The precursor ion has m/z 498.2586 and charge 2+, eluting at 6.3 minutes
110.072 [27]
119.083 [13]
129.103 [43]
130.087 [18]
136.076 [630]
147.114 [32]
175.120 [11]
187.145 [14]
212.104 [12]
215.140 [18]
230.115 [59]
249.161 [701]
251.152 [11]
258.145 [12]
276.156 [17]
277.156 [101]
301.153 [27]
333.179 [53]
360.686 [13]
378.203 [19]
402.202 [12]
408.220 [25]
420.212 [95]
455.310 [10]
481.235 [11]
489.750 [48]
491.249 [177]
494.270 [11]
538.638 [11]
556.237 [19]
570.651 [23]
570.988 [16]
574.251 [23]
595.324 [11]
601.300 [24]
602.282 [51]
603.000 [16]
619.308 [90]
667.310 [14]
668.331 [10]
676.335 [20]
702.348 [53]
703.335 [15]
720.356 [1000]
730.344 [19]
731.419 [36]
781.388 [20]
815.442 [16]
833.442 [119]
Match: LTADYREK (0.40) / other (0.60)
Precursor neutral mass: 994.503 Da
What each peak is: 129.10 -> y1-H2O; 130.09 -> y1-NH3; 136.08 -> imm Y; 147.11 -> y1; 187.15 -> a2; 215.14 -> b2; 258.15 -> y2-H2O; 276.16 -> y2; 360.69 -> b6²⁺; 489.75 -> p-NH3²⁺; 595.32 -> y4; 781.39 -> y6
Looks chimeric with: YITQASGEK [z=2] - 277.16 -> b2; 333.18 -> y3; 378.20 -> b3; 420.21 -> y4; 491.25 -> y5; 619.31 -> y6; 720.36 -> y7; 833.44 -> y8

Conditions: The sample is from Acididesulfobacillus acetoxydans. Recorded for this sample: strain: DSM 29876; material: cells; medium: anoxic basal medium with glycerol and yeast extract; time: mid-exponential phase; treatment: sulfate as electron acceptor (20 mM sulfate). Cleaved with trypsin. Fragmentation was carried out by HCD, with Orbitrap Exploris 480 as the instrument.